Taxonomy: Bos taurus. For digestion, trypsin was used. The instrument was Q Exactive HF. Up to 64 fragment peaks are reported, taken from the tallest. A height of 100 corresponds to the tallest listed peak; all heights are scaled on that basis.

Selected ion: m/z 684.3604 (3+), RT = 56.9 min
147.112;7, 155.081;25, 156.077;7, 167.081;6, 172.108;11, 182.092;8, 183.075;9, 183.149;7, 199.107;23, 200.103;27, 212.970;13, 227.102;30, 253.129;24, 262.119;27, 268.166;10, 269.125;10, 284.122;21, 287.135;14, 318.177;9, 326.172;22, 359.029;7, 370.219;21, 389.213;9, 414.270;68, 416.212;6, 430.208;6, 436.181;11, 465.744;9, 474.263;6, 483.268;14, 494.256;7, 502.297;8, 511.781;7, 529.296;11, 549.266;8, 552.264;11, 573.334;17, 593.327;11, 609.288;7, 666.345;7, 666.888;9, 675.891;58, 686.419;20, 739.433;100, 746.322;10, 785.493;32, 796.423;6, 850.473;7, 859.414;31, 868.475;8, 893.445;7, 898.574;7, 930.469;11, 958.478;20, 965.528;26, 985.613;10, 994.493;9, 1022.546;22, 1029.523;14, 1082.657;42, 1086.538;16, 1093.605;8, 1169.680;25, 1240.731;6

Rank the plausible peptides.
AVGM[Oxidation]HSFLVAGPEPLDPAVK - confident, 99%

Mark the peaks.
y1 at 147.112, y4 at 414.270, y5 at 529.296, y7 at 739.433, y7^2+ at 370.219, y8 at 868.475, y9 at 965.528, y9^2+ at 483.268, y10 at 1022.546, y10^2+ at 511.781, b7 at 746.322, b8 at 859.414, b8^2+ at 430.208, b9 at 958.478, b10 at 1029.523, b11 at 1086.538, y8-H2O at 850.473, y9-H2O^2+ at 474.263, int PAV at 268.166, int GPE at 284.122, int PLD at 326.172, int PLDPA at 494.256, int PEPLD at 552.264, int PLDPAV at 593.327
Apparently also in the isolation window: QASPSIVIALAGNK/2 at m/z 684.90, with b2 at 200.103, b3 at 287.135, y3 at 318.177, y4 at 389.213, y5 at 502.297, y6 at 573.334, y7 at 686.419, y9 at 898.574, y11 at 1082.657, y12 at 1169.680